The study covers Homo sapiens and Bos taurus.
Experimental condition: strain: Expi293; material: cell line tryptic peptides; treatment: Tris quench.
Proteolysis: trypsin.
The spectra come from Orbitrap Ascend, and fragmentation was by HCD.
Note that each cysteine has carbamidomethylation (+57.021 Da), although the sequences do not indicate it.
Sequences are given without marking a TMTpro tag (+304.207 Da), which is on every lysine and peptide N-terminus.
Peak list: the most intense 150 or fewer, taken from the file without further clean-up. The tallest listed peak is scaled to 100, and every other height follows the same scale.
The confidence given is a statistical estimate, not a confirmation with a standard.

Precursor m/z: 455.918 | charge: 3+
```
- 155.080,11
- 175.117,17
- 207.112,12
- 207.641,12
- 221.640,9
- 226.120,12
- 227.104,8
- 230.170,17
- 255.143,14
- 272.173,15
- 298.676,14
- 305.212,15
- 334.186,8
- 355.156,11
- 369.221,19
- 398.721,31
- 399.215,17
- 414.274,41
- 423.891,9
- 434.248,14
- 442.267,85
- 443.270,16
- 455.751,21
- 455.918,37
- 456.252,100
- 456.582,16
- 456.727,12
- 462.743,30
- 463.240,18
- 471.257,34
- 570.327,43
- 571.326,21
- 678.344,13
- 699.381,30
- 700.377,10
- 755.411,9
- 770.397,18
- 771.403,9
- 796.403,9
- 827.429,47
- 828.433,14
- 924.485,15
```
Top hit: HPGAEVAQPR
Posterior probability: 99%
Alternative assignments: none in contention
Modifications: only the fixed ones
Formula: C53[13C]7H97N17[15N]2O17
Calculated mass: 1364.7485 Da
Share of listed intensity explained: 65%
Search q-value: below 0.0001
Protein match: Zinc finger FYVE domain-containing protein 9 (ZFYVE9, O95405)
Location: 814-823
Organism: Homo sapiens
Residues the ladder does not order: A7-Q8
Fragment ions: y1 +R at 175.12; y2 +P at 272.17; y4 +AQ at 471.26; y5 +V at 570.33; y6 +E at 699.38; y7 +A at 770.40; y8 +G at 827.43; y9 +P at 924.49; y9++ at 462.74; b1 +H at 442.27; b1++ at 221.64; b3++ +PG at 298.68; b5++ +AE at 398.72; y2-NH3 at 255.14; a1 at 414.27; precursor+++ at 455.92; internal PG at 155.08; internal QP at 226.12; cleaved tag at 305.21; b1 13C at 443.27; y9++ 13C at 463.24; y5 13C at 571.33; y7 13C at 771.40; y8 13C at 828.43